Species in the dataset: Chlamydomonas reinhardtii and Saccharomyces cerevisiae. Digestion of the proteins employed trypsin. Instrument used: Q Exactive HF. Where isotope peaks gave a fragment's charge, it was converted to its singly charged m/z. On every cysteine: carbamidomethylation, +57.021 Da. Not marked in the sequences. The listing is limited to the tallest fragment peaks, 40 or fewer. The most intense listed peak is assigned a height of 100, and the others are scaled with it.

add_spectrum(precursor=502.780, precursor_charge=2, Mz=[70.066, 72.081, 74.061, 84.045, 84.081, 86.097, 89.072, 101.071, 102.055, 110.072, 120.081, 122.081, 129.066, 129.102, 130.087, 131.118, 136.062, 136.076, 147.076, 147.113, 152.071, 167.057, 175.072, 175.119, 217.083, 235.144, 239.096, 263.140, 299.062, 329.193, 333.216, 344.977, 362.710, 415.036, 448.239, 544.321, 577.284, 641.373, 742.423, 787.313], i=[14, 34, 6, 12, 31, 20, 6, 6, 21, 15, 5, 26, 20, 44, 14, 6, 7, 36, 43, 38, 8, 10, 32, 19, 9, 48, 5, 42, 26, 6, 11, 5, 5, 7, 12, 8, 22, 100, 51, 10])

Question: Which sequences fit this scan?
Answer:
1. VYTPSKGPR (99%)

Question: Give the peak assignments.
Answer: Imm-P 70.066, Imm-V 72.081, Imm-T 74.061, Imm-K-NH3 84.081, Imm-Y 136.076, y1 175.119, a2 235.144, b2 263.140, y3 329.193, y7-H2O++ 362.710, y5 544.321, y6 641.373, y7 742.423

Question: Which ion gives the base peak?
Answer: At m/z 641.373: y6, corresponding to the last 6 residues (PSKGPR), charge 1+.

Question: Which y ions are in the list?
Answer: y1, y3, y5, y6 and y7.

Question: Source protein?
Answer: 3-isopropylmalate dehydratase (LEU1, P07264, Saccharomyces cerevisiae), residues 2 to 10.